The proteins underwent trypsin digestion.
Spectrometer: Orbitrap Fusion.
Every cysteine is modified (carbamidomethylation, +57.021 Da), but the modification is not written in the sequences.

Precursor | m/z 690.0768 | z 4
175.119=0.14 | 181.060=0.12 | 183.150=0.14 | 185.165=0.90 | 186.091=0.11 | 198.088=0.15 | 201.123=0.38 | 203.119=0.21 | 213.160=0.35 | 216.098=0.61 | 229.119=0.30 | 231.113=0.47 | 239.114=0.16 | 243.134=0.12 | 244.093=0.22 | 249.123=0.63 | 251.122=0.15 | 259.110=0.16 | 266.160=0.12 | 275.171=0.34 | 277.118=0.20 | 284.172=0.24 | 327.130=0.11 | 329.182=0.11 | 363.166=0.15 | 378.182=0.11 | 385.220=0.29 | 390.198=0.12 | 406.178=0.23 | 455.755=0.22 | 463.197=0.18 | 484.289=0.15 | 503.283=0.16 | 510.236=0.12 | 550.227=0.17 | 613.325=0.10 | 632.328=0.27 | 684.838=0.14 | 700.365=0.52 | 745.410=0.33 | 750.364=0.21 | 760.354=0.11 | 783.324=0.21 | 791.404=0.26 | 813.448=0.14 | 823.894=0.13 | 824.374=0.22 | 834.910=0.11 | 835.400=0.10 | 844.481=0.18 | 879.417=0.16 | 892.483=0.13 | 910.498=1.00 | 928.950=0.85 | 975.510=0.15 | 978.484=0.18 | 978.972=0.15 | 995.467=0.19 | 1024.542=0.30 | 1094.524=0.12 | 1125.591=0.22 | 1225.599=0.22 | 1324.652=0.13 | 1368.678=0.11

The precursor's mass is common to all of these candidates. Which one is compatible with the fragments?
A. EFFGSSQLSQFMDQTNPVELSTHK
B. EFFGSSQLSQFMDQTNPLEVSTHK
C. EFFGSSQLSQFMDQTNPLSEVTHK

EFFGSSQLSQFMDQTNPLSEVTHK (C).

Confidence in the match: 0.99
Assigned peaks:
y2	284.17
y3	385.22
y4	484.29
y5	613.33
y6	700.37
y7	813.45
y8	910.50
y8++	455.76
y9	1024.54
y10	1125.59
y12	1368.68
y12++	684.84
y13++	750.36
y14++	823.89
b2	277.12
b7	783.32
y2-H2O	266.16
y8-H2O	892.48
y15-NH3++	879.42
y17-H2O++	978.97
b2-H2O	259.11
b3-H2O	406.18
b4-H2O	463.20
b5-H2O	550.23
a2	249.12
internal-SQL	329.18
internal-SQF	363.17